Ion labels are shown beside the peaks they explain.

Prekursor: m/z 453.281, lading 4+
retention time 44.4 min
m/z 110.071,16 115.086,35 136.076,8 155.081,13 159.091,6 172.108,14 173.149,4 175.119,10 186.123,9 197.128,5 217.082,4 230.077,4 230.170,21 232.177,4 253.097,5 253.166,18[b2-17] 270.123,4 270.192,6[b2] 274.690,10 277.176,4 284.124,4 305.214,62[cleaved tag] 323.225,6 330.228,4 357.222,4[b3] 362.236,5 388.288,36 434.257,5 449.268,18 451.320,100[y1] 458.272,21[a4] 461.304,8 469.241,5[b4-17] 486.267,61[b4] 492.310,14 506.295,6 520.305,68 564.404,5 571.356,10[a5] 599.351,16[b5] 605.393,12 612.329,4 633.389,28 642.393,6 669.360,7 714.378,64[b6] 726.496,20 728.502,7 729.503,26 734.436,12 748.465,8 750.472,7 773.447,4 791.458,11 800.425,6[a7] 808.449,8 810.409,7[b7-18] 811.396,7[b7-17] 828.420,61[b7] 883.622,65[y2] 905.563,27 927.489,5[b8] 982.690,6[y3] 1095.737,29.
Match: LRSEIDNVK[+304.2071]K[+304.2071]
Certainty: confident, 99%
Runners-up: none in contention
Modified residues: a TMTpro tag on K9 and a TMTpro tag on K10
Theoretical neutral mass: 1809.0969 Da
Intensity explained: 48%
Bond coverage: 8 of 9
Precursor neutral mass: 1809.095 Da

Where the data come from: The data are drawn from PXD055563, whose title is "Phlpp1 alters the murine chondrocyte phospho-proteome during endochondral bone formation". Taxon: Mus musculus. Experimental condition: material: chondrocytes; extract: total protein (unenriched); fraction: 04. Digest: trypsin. Instrument: Orbitrap Fusion Lumos.